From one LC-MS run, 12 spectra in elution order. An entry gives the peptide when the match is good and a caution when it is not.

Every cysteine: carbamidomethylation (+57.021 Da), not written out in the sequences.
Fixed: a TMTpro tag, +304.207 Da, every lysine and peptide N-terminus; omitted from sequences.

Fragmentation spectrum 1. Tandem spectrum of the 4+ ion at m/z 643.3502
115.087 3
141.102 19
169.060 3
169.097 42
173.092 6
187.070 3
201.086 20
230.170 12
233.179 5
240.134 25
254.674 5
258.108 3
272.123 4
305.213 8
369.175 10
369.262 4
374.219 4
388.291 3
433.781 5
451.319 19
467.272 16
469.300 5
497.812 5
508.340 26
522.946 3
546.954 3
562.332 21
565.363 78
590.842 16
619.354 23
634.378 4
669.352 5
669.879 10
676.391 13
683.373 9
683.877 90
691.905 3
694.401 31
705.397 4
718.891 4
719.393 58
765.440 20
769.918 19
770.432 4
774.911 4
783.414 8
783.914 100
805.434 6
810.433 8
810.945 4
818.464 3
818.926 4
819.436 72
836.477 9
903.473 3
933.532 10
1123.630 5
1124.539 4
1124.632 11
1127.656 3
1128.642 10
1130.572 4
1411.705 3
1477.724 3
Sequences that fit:
  KEAGEGGEAEAPAAEGGK | 0.99
Interpreted peaks: 141.102: internal AP-CO, 169.060: internal GE-H2O, 169.097: internal AP, 173.092: internal EA-CO, 187.070: internal GE, 201.086: internal EA, 240.134: internal APA, 254.674: y(2)(2+), 258.108: internal EAG, 272.123: internal AEA, 305.213: intact tag, 369.175: internal AEAP, 369.262: b(1)(2+), 374.219: y(5)-H2O(2+), 433.781: b(2)(2+), 451.319: y(1), 467.272: y(7)(2+), 469.300: b(3)(2+), 497.812: b(4)(2+), 508.340: y(2), 562.332: b(5)(2+), 565.363: y(3), 590.842: b(6)(2+), 619.354: b(7)(2+), 676.391: y(4)-H2O, 683.877: b(8)(2+), 694.401: y(4), 719.393: b(9)(2+), 765.440: y(5), 774.911: b(10)-H2O(2+), 783.914: b(10)(2+), 810.433: b(11)-H2O(2+), 818.464: y(6)-H2O, 819.436: b(11)(2+), 836.477: y(6), 903.473: b(13)(2+), 933.532: y(7)

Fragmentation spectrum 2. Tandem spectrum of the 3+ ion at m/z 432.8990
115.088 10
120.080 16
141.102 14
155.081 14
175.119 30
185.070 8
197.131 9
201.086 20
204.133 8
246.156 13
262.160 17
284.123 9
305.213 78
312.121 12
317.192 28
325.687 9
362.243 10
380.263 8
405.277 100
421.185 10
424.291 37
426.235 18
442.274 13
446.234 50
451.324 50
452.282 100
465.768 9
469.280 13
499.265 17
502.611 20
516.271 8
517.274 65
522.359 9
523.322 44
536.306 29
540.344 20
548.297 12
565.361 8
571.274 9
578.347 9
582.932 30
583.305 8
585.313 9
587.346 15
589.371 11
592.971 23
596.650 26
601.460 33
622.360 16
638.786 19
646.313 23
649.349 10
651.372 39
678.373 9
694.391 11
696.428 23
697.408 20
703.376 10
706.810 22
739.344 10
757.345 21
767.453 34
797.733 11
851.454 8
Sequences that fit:
  FAQEAEAAR | 0.99
Interpreted peaks: 120.080: imm F, 175.119: y(1), 246.156: y(2), 305.213: intact tag, 317.192: y(3), 424.291: a(1), 446.234: y(4), 452.282: b(1), 499.265: y(5)-H2O, 517.274: y(5), 523.322: b(2), 646.313: y(6), 651.372: b(3), 757.345: y(7)-NH3, 851.454: b(5)

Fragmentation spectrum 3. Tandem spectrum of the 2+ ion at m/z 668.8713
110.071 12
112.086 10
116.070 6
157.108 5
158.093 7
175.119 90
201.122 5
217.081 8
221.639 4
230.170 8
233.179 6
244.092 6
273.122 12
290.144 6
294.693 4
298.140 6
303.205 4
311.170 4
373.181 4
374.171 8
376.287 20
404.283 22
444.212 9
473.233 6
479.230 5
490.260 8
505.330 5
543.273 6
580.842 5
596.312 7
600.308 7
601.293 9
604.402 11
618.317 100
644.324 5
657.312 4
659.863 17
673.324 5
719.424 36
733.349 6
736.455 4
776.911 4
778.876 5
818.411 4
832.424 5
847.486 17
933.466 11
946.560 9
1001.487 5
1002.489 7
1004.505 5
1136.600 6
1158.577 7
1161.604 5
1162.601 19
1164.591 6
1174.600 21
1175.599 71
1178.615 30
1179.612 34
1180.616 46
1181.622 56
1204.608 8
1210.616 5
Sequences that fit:
  VTVDQVTDR | 0.99
Interpreted peaks: 112.086: imm R-NH3, 157.108: y(1)-H2O, 158.093: y(1)-NH3, 175.119: y(1), 201.122: internal TV, 217.081: internal TD, 244.092: internal DQ, 273.122: y(2)-NH3, 290.144: y(2), 373.181: y(3)-H2O, 374.171: y(3)-NH3, 376.287: a(1), 404.283: b(1), 444.212: internal TVDQ, 473.233: y(4)-NH3, 490.260: y(4), 505.330: b(2), 600.308: y(5)-H2O, 601.293: y(5)-NH3, 604.402: b(3), 618.317: y(5), 659.863: precursor-H2O(2+), 719.424: b(4), 733.349: y(6), 832.424: y(7), 847.486: b(5), 933.466: y(8), 946.560: b(6)

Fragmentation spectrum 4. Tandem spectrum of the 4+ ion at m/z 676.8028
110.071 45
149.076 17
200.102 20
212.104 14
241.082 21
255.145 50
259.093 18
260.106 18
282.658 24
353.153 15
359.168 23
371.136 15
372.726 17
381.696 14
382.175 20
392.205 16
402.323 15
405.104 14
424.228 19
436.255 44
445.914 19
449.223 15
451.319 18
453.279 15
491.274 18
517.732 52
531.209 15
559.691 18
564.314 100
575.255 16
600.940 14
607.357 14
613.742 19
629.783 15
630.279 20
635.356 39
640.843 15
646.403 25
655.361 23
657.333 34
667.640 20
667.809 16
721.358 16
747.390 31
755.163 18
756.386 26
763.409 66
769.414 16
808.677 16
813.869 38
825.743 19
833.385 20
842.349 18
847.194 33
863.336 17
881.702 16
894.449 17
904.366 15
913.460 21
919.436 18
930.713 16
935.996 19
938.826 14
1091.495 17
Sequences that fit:
  MQAQMQM[+15.9949]QMQGGDGDGGALGHHV | 0.55
  MQAQMQMQM[+15.9949]QGGDGDGGALGHHV | 0.40
Positional isomers that this scan does not fully resolve.
Interpreted peaks under the best match: 110.071: imm H, 255.145: y(2), 392.205: y(3), 436.255: b(1), 449.223: y(4), 517.732: y(11)(2+), 564.314: b(2), 607.357: a(3), 629.783: y(14)-H2O(2+), 630.279: y(14)-NH3(2+), 635.356: b(3), 747.390: y(8), 763.409: b(4), 894.449: b(5), 919.436: y(10), 1091.495: y(12)

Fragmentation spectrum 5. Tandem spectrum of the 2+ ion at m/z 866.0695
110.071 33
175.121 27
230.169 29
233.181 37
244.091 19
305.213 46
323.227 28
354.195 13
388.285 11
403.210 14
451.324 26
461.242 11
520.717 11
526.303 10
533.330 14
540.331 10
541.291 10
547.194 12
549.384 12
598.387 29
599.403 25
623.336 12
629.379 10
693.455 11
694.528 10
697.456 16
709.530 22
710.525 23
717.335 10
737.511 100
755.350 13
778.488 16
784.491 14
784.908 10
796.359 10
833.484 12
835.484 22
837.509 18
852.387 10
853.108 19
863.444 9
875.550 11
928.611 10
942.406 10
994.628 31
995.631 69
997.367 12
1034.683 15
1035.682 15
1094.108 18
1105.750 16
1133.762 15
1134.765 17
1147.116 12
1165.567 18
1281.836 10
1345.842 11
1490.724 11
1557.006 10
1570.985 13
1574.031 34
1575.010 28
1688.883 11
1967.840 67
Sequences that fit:
  KPLSVFK | 0.98
Interpreted peaks: 305.213: intact tag, 451.324: y(1), 598.387: y(2), 697.456: y(3), 709.530: a(1), 737.511: b(1), 784.491: y(4), 994.628: y(6), 1034.683: b(4), 1035.682: b(4)+i, 1133.762: b(5), 1134.765: b(5)+i

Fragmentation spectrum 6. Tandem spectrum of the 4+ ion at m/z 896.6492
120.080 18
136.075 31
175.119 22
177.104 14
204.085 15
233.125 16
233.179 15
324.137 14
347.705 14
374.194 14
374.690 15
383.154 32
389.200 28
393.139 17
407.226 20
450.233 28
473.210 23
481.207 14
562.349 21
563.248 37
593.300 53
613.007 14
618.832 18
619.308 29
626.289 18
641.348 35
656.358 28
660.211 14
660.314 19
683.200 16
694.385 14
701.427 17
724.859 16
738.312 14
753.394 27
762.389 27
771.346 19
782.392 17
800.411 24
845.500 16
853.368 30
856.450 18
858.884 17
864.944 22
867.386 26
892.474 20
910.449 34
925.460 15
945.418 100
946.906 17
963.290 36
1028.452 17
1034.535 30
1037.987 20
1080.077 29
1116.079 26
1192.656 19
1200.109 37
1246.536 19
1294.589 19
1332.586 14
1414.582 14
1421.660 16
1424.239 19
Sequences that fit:
  CQPGYYGDGFQCIPDSTSSLTPCEQQQR | 0.60
Interpreted peaks: 120.080: imm F, 136.075: imm Y, 175.119: y(1), 389.200: internal TSSL, 393.139: internal YGDG, 473.210: y(7)(2+), 481.207: internal PGYY, 593.300: b(2), 858.884: y(15)-NH3(2+), 867.386: y(15)(2+), 910.449: b(5), 945.418: y(7), 1028.452: y(8)-H2O

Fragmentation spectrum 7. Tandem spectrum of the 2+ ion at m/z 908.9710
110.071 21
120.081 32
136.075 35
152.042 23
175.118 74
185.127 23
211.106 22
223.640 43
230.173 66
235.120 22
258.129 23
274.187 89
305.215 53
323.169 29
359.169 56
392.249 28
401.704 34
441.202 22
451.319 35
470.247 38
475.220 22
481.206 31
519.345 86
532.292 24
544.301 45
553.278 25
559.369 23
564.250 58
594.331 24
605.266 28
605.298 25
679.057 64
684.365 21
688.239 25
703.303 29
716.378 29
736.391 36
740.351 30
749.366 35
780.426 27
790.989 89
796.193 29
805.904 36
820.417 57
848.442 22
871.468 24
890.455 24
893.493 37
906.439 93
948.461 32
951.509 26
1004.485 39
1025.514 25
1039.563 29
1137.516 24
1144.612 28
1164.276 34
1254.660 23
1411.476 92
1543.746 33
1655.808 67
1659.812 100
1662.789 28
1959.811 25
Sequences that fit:
  QFAGYSEEVLDVR | 0.70
  SLCASTLTVSSGSSR | 0.05
The evidence is split between these peptides.
Interpreted peaks under the best match: 120.081: imm F, 136.075: imm Y, 175.118: y(1), 274.187: y(2), 305.215: intact tag, 871.468: b(5), 1543.746: b(11)

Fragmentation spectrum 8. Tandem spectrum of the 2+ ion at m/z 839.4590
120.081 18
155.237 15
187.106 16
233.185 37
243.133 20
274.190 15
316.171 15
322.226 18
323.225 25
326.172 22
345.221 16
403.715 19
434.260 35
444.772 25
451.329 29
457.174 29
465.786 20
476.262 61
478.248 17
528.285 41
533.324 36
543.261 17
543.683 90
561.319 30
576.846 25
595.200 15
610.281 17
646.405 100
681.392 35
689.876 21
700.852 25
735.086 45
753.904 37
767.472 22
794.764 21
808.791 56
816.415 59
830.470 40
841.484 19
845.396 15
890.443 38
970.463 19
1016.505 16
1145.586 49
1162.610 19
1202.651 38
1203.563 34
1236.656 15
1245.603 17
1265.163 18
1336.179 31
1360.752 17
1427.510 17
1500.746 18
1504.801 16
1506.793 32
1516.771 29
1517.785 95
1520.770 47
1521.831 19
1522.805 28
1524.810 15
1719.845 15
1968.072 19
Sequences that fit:
  EVLLEAQDMAVR | 0.99
Interpreted peaks: 274.190: y(2), 345.221: y(3), 434.260: b(1), 476.262: y(4), 533.324: b(2), 646.405: b(3), 1145.586: y(10), 1202.651: b(8)

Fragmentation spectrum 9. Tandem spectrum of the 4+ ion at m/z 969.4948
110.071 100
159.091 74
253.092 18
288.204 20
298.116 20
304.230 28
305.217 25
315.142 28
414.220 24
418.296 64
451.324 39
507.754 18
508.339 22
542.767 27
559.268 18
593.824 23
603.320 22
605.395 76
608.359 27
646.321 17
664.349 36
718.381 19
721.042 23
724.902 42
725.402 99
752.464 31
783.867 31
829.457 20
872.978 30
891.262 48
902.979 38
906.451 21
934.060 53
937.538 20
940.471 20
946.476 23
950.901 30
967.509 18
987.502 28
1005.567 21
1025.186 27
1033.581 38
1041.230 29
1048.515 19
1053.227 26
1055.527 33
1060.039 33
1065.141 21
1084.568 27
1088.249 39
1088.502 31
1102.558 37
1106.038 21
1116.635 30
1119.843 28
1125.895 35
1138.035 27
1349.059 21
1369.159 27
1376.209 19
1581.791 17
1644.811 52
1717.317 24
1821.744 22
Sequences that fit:
  LESEETM[+15.9949]VLEAHDAQGDVPVTVTVHDFPGK | 0.60
Interpreted peaks: 110.071: imm H, 418.296: b(1), 451.324: y(1), 508.339: y(2), 593.824: y(8)-H2O(2+), 605.395: y(3), 752.464: y(4), 1084.568: y(18)-H2O(2+), 1088.502: b(17)(2+), 1138.035: b(18)(2+)

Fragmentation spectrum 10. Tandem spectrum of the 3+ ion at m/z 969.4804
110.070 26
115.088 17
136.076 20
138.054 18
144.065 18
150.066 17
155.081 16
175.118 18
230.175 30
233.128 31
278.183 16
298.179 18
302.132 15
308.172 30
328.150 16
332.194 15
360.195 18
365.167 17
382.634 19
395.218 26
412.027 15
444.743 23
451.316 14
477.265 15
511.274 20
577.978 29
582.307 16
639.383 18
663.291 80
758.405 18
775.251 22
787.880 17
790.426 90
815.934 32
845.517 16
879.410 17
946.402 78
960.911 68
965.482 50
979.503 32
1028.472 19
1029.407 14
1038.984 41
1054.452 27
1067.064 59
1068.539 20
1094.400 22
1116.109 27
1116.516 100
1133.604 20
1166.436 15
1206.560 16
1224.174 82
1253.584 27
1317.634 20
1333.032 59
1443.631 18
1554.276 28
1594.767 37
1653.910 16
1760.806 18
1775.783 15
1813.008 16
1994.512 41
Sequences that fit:
  GDVVDPYVYVEIHGIPADCAEQR | 0.90
Interpreted peaks: 110.070: imm H, 136.076: imm Y, 175.118: y(1), 308.172: internal IHG, 360.195: internal PYV, 477.265: b(2), 663.291: y(5), 790.426: b(5), 879.410: y(15)(2+), 946.402: y(8), 1116.516: y(10), 1253.584: y(11), 1594.767: y(14)

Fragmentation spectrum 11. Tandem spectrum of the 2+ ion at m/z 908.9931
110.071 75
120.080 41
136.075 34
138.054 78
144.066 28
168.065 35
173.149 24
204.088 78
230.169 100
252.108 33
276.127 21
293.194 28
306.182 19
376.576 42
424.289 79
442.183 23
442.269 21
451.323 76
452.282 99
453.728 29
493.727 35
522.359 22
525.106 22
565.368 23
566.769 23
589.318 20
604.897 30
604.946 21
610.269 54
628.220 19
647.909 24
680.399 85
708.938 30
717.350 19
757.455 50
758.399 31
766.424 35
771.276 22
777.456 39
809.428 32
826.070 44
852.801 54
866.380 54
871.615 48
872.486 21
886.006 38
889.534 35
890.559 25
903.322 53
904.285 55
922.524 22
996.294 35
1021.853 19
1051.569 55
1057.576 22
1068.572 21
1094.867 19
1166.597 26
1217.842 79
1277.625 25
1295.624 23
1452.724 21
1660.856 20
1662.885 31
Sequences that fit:
  FLDELEDEAK | 0.99
Interpreted peaks: 120.080: imm F, 424.289: a(1), 451.323: y(1), 452.282: b(1), 522.359: y(2), 565.368: b(2), 680.399: b(3), 766.424: y(4), 809.428: b(4), 922.524: b(5), 1051.569: b(6), 1166.597: b(7), 1277.625: b(8)-H2O, 1295.624: b(8)

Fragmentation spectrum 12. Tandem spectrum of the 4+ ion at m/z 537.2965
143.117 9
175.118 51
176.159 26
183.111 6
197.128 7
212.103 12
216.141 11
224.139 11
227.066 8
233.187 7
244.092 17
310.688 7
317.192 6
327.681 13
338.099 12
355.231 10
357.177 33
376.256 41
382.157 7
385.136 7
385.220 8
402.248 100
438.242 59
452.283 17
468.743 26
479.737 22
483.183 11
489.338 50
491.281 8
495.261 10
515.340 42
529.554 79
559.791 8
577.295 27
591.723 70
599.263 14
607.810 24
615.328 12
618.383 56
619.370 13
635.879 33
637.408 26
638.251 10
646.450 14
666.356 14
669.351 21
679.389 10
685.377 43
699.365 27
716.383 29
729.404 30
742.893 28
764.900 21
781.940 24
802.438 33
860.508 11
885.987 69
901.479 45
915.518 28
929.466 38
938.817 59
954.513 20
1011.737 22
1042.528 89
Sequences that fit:
  ALEEQNELLSAELGGLR | 0.90
Interpreted peaks: 175.118: y(1), 357.177: internal NEL, 376.256: b(1), 385.220: y(4)-NH3, 402.248: y(4), 489.338: b(2), 618.383: b(3), 729.404: b(4)-H2O, 764.900: y(14)(2+), 802.438: y(8), 915.518: y(9)

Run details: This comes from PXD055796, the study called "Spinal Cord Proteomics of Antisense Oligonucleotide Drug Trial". The sample originates from Homo sapiens. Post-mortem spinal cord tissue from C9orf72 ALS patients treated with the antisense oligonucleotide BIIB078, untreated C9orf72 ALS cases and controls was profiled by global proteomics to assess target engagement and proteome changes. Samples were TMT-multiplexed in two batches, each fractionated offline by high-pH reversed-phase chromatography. The sample: run type: fraction series; material: spinal cord tissue; extract: high-pH reversed-phase peptide fraction; fraction: 56. The peptides result from digestion with trypsin. The spectra come from Orbitrap Astral, and fragmentation was by HCD.